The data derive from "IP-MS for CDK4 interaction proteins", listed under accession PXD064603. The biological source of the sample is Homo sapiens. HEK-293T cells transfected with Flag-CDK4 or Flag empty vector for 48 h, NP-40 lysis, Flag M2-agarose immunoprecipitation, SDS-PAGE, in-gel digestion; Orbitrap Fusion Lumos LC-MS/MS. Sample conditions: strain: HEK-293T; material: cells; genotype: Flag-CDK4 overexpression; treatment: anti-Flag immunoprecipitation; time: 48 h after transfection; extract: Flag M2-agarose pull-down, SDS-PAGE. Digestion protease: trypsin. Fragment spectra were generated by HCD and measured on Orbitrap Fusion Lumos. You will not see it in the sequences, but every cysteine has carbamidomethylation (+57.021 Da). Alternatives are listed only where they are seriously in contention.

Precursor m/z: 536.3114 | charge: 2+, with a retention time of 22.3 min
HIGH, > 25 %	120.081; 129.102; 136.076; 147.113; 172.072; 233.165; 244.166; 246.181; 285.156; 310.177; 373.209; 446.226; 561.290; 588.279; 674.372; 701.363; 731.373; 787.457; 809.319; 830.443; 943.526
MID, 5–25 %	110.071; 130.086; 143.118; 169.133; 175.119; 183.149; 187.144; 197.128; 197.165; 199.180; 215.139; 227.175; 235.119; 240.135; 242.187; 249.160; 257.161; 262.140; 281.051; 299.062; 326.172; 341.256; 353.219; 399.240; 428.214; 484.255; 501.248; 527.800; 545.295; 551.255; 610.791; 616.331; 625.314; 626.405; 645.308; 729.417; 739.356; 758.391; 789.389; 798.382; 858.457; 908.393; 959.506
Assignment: KLVWVPSDK
Assignment confidence: almost certain
Molecular formula: C51H82N12O13
Mass error: -3.9 ppm
Bond coverage: 7 of 8
Source protein: Myosin-9 (MYH9, P35579)
Residues: 30-38
Neutral mass: 1070.608 Da
Explained peaks:
- 147.113: y1+
- 262.140: y2+
- 446.226: y4+
- 545.295: y5+
- 731.373: y6+
- 830.443: y7+
- 943.526: y8+
- 242.187: b2+
- 341.256: b3+
- 626.405: b5+
- 129.102: y1-H2O+
- 130.086: y1-NH3+
- 428.214: y4-H2O+
- 527.800: prec-NH3++
- 399.240: internal LVW